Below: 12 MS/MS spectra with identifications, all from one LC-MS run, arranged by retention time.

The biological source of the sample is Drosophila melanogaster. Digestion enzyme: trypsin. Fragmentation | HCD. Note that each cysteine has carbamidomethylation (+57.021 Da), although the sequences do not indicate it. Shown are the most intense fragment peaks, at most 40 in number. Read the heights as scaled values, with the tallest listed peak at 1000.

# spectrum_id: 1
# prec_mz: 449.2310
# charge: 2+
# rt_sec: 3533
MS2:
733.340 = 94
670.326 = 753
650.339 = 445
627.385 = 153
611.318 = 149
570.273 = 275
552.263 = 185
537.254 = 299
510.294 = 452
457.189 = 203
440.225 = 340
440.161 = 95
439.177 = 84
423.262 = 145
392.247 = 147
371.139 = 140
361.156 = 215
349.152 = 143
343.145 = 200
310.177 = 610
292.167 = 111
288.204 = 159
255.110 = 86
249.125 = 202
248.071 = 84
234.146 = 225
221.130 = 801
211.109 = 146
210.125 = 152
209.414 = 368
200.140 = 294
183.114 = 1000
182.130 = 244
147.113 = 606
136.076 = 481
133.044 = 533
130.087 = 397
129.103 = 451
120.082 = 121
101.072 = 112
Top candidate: QVCSLYK
Estimated probability: 99%
Chemical formula: C39H64N10O12S | Explained intensity: 58% | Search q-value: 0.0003 | Protein match: NADH dehydrogenase [ubiquinone] 1 beta subcomplex subunit 9 (ND-B22, Q9VJZ4) | Location: 14-20 | Taxon: Drosophila melanogaster
Matched peaks: 670.326 y5; 310.177 y2; 147.113 y1; 133.044 imm. C(cam); 136.076 imm. Y; 510.294 y4; 129.103 y1-H2O; 130.087 y1-NH3; 440.225 parent-H2O(2+); 200.140 a2; 570.273 b5-H2O; 361.156 CSL internal; 457.189 b4-H2O; 343.145 CSL-H2O internal; 210.125 b2-H2O; 211.109 b2-NH3; 423.262 y3; 371.139 b3-NH3; 101.072 a1; 292.167 y2-H2O; 733.340 b6-H2O; 248.071 CS internal

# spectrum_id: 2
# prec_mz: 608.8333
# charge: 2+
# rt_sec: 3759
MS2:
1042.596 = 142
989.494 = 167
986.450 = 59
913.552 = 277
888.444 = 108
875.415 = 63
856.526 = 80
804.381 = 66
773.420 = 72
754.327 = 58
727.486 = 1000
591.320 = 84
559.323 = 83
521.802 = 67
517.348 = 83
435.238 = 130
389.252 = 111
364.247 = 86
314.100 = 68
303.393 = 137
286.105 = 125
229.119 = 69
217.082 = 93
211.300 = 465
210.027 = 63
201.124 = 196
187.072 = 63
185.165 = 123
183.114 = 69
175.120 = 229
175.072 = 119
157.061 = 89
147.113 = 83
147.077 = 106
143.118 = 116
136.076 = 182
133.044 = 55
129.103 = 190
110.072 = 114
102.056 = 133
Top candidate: SSEGEPLKTLR
Estimated probability: 99%
Chemical formula: C51H89N15O19 | Explained intensity: 50% | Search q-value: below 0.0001
Matched peaks: 727.486 y6; 913.552 y8; 175.120 y1; 1042.596 y9; 102.056 imm. E; 286.105 b3-H2O; 175.072 b2; 389.252 y3; 147.077 a2; 217.082 SE internal; 157.061 b2-H2O; 364.247 y6(2+); 517.348 y4; 856.526 y7; 521.802 y9(2+); 187.072 EG internal

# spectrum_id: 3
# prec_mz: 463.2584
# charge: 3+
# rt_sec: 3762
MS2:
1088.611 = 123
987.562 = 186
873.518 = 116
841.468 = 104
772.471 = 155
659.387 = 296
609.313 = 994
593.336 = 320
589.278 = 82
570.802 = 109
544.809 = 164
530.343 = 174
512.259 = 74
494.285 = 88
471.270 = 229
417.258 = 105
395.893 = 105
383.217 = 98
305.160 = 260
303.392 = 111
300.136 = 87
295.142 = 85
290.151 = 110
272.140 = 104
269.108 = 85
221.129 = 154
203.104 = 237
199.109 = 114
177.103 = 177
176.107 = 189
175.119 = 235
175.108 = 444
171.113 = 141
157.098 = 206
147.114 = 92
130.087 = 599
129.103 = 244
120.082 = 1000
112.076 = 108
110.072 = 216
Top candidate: TTPTNTLELNKR
Estimated probability: 99%
Chemical formula: C58H102N18O21 | Explained intensity: 32% | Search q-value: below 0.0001 | Protein match: LD44914p (Dmel\CG1635, Q95TK5) | Location: 287-298 | Taxon: Drosophila melanogaster
Matched peaks: 175.108 a2; 593.336 y10(2+); 659.387 y5; 203.104 b2; 175.119 y1; 987.562 y8; 530.343 y4; 544.809 y9(2+); 772.471 y6; 1088.611 y9; 873.518 y7; 395.893 y10(3+); 417.258 y3; 494.285 y8(2+)

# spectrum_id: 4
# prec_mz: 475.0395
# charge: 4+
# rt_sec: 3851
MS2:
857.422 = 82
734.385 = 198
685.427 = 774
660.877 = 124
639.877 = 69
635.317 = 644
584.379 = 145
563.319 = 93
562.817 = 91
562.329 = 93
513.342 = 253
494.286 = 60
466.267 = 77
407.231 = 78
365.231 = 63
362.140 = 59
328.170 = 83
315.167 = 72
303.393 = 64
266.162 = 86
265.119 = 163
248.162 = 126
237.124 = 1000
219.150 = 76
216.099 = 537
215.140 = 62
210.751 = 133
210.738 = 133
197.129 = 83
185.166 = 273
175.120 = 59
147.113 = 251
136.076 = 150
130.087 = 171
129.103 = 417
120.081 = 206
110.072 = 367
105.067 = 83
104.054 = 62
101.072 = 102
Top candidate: VIHKVPVHVERPVPYK
Estimated probability: 90%
Chemical formula: C90H145N25O20 | Explained intensity: 29% | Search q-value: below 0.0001 | Protein match: RH04334p (Vajk2, Q8SZM2) | Location: 186-201 | Taxon: Drosophila melanogaster
Matched peaks: 129.103 y1-H2O; 110.072 imm. H; 185.166 a2; 147.113 y1; 130.087 y1-NH3; 136.076 imm. Y; 660.877 y11(2+); 563.319 y9(2+) 13C; 562.329 y14(3+); 562.817 y9(2+); 407.231 y3; 365.231 HKV internal; 494.286 y8(2+)

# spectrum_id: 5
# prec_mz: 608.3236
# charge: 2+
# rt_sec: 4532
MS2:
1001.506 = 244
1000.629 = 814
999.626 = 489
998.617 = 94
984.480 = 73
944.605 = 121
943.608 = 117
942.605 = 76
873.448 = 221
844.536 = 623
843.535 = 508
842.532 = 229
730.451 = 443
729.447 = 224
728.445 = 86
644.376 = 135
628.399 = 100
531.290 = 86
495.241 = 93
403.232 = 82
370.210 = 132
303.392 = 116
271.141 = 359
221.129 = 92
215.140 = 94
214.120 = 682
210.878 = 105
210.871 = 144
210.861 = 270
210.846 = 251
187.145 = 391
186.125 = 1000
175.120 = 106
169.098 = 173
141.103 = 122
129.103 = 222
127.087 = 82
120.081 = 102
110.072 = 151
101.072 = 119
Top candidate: TLQNDLQVER
Estimated probability: 90%
Chemical formula: C50H86N16O19 | Explained intensity: 16% | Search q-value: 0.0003 | Protein match: Pupal cuticle protein (Pcp, P14484) | Location: 32-41 | Taxon: Drosophila melanogaster
Matched peaks: 187.145 a2; 1001.506 y8; 873.448 y7; 644.376 y5; 101.072 imm. Q; 175.120 y1; 215.140 b2; 531.290 y4; 403.232 y3; 984.480 y8-NH3

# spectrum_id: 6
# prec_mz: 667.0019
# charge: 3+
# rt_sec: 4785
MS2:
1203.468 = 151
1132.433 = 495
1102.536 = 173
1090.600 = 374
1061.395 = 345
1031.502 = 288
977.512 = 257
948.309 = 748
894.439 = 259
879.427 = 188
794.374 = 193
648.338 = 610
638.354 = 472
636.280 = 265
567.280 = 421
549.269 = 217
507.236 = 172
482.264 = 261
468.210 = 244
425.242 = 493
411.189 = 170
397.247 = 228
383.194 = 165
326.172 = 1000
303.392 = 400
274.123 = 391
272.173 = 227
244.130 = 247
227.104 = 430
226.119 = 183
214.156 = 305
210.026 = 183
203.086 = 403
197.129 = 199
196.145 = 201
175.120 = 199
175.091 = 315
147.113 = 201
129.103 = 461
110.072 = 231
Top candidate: QIAVGYQHAHTSMTDALR
Estimated probability: 90%
Chemical formula: C85H135N27O27S | Explained intensity: 14% | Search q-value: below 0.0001 | Protein match: RE38146p (Dmel\CG8323, Q7JZE8) | Location: 140-157 | Taxon: Drosophila melanogaster
Matched peaks: 214.156 a2; 1031.502 y9; 894.439 y8; 110.072 imm. H; 175.120 y1; 794.374 y14(2+); 879.427 y16(2+); 1102.536 y10

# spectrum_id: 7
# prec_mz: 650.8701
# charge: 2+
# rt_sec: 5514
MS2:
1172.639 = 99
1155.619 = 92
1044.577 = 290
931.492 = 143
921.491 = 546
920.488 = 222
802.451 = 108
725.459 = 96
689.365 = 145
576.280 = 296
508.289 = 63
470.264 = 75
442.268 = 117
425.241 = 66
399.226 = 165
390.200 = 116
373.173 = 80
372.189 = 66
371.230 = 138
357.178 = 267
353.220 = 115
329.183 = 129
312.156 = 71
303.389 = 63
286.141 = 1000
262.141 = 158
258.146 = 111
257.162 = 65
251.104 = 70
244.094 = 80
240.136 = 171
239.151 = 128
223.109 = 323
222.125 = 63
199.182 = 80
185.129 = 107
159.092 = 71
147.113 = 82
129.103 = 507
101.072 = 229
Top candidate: KQLEIIWQDK
Estimated probability: 99%
Chemical formula: C60H97N15O17 | Explained intensity: 45% | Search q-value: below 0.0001
Matched peaks: 129.103 y1-H2O; 576.280 y4; 1044.577 y8; 101.072 imm. Q; 240.136 b2-NH3; 262.141 y2; 689.365 y5; 931.492 y7; 239.151 b2-H2O; 390.200 y3; 353.220 b3-NH3; 802.451 y6; 1172.639 y9; 725.459 b6; 1155.619 y9-NH3; 147.113 y1; 373.173 y3-NH3; 159.092 imm. W; 372.189 y3-H2O; 257.162 b2

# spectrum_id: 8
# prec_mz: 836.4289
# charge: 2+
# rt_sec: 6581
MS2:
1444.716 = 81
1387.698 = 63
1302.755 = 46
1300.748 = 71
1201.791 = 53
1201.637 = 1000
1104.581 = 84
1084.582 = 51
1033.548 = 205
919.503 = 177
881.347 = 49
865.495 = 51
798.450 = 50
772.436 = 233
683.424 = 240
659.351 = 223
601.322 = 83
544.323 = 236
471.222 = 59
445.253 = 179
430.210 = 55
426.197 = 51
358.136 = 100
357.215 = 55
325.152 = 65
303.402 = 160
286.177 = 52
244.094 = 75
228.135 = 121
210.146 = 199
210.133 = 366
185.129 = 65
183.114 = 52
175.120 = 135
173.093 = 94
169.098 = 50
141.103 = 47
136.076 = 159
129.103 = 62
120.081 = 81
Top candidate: LNGGEPANFLDVGGGVR
Estimated probability: 99%
Chemical formula: C72H114N22O24 | Explained intensity: 64% | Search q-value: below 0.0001
Matched peaks: 1201.637 y12; 544.323 y6; 772.436 y8; 659.351 y7; 1033.548 y10; 445.253 y5; 919.503 y9; 175.120 y1; 228.135 b2; 358.136 NGGE internal; 1104.581 y11; 601.322 y12(2+); 1444.716 y15; 120.081 imm. F; 244.094 GGE internal; 325.152 b4-NH3; 1387.698 y14; 471.222 b5; 430.210 PANF internal; 169.098 PA internal; 141.103 PA-CO internal

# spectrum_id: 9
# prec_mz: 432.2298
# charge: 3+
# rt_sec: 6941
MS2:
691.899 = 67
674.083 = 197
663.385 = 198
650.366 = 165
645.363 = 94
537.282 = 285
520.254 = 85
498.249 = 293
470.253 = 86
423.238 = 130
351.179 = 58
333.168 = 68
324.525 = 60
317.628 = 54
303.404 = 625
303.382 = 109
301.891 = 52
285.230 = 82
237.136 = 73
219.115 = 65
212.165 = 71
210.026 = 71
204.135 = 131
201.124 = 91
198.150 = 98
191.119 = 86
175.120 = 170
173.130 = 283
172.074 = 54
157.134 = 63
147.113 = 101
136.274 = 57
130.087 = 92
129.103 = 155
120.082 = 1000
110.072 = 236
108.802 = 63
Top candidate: HVNFFLNTFR
Estimated probability: 99%
Chemical formula: C62H87N17O14 | Explained intensity: 47% | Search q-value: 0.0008 | Protein match: Retinol-binding protein pinta (pinta, Q9VD09) | Location: 199-208 | Taxon: Drosophila melanogaster
Matched peaks: 120.082 imm. F; 498.249 b4; 537.282 y4; 110.072 imm. H; 175.120 y1; 650.366 y5; 423.238 y3; 470.253 a4; 520.254 y4-NH3; 237.136 b2; 333.168 b3-H2O; 351.179 b3

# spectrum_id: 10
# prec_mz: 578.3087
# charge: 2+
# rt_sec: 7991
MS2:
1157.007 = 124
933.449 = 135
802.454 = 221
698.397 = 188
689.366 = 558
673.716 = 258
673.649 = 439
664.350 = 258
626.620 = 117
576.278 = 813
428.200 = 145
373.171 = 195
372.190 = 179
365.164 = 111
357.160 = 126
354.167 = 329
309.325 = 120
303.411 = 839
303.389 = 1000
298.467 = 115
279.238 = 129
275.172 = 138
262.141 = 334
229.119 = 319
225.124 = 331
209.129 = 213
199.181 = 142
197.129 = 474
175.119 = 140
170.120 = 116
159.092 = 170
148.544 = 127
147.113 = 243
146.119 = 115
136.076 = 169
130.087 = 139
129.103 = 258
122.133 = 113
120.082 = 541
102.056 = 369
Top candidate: (pyro)-QLEIIWQDK
Estimated probability: 99%
Chemical formula: C54H82N12O16 | Explained intensity: 43% | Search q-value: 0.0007
Matched peaks: 576.278 y4; 689.366 y5; 197.129 a2; 102.056 imm. E; 262.141 y2; 225.124 b2; 354.167 b3; 129.103 y1-H2O; 147.113 y1; 802.454 y6; 373.171 y3-NH3; 372.190 y3-H2O; 159.092 imm. W; 130.087 y1-NH3

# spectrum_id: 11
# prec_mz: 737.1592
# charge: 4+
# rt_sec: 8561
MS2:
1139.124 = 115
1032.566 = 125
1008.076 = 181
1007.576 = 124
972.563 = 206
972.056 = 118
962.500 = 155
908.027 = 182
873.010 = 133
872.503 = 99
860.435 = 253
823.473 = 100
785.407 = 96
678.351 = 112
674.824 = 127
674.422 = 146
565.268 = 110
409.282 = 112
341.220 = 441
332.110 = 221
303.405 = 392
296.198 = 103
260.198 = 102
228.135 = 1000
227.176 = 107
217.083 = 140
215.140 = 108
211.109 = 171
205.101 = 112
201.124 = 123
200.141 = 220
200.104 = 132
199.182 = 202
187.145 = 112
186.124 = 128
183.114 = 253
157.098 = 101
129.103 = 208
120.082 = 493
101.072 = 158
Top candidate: LNLLSEDFAQAVAAQLTKDDKPVFAKL
Estimated probability: 90%
Chemical formula: C134H217N33O41 | Explained intensity: 70% | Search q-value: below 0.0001 | Protein match: Delta(3,5)-Delta(2,4)-dienoyl-CoA isomerase, mitochondrial (Dmel\CG9577, Q9W5W8) | Location: 286-312 | Taxon: Drosophila melanogaster
Matched peaks: 228.135 b2; 120.082 imm. F; 341.220 b3; 183.114 LS-H2O internal; 332.110 SED internal; 200.141 a2; 972.563 y18(2+) 13C; 199.182 LL-CO internal; 908.027 y17(2+); 1008.076 y19(2+) 13C; 211.109 b2-NH3; 101.072 imm. Q; 674.422 y6; 217.083 SE internal; 873.010 y16(2+) 13C; 200.104 AQ internal; 1007.576 y19(2+); 201.124 LS internal; 972.056 y18(2+); 187.145 LT-CO internal; 215.140 LT internal; 227.176 LL internal; 260.198 y2; 872.503 y16(2+); 785.407 b7

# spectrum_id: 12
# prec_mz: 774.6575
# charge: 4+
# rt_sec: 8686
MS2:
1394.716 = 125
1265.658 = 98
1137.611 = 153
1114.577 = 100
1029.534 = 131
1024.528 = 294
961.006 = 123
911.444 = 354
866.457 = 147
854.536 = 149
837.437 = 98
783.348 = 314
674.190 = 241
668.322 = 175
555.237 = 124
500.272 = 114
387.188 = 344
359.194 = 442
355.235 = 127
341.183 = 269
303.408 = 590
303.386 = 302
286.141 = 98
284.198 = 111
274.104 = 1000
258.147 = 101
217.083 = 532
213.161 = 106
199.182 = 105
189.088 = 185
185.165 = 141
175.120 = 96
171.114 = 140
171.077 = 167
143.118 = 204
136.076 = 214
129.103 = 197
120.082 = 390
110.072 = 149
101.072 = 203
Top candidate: TDGLLSGPQVAHNVAQLEQLLKDIYCGR
Estimated probability: 90%
Chemical formula: C134H219N39O43S | Explained intensity: 63% | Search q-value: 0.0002 | Protein match: Probable 2-oxoadipate dehydrogenase complex component E1 homolog (Oadh, Q9VA02) | Location: 103-130 | Taxon: Drosophila melanogaster
Matched peaks: 274.104 b3; 217.083 b2; 359.194 a4; 911.444 y7; 387.188 b4; 783.348 y6; 1024.528 y8; 136.076 imm. Y; 143.118 GL-CO internal; 101.072 imm. Q; 189.088 a2; 668.322 y5; 1137.611 y9; 110.072 imm. H; 171.114 GL internal; 355.235 QLL internal; 1394.716 y11; 555.237 y4; 500.272 b5; 284.198 GLL internal; 258.147 LSG internal; 286.141 DGL internal; 175.120 y1